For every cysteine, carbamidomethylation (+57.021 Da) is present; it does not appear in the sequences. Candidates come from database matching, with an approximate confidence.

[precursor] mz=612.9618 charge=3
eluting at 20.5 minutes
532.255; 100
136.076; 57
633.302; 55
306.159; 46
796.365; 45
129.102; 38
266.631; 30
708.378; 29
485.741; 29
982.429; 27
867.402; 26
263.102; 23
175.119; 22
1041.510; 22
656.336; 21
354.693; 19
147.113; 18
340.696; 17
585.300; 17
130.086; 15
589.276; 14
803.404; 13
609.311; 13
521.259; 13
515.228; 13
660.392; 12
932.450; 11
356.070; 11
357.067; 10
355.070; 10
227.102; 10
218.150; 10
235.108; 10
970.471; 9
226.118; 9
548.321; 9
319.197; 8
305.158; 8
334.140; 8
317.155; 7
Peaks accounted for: 175.119 = y1, 306.159 = y2, 532.255 = y4, 266.631 = y4^2+, 633.302 = y5, 317.155 = y5^2+, 796.365 = y6, 867.402 = y7, 982.429 = y8, 609.311 = b6, 305.158 = b6^2+, 708.378 = b7, 354.693 = b7^2+, 970.471 = b9, 485.741 = b9^2+, 1041.510 = b10, 521.259 = b10^2+, 515.228 = y4-NH3, 227.102 = internal PE, 235.108 = internal AY, 263.102 = internal FD, 334.140 = internal FDA, 136.076 = immonium Y
ID: KTHNAGVFDAYTPEMR
Assignment confidence: 0.99
Bonds covered: 9 of 15 | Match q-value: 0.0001 | Protein: Formate acetyltransferase (pflB, C7G8N9) | Residues: 157-172 | Observed mass: 1835.864 Da | Order not shown by the fragments: K1-G6, P13-E14

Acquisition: Species of origin: Roseburia intestinalis L1-82. Sample conditions: strain: L1-82; genome: PRJNA30005; medium: YCFA with 0.5% glucose; time: mid-exponential phase. Peptides were generated by digestion with trypsin. Acquisition details: instrument Q Exactive, fragmentation HCD.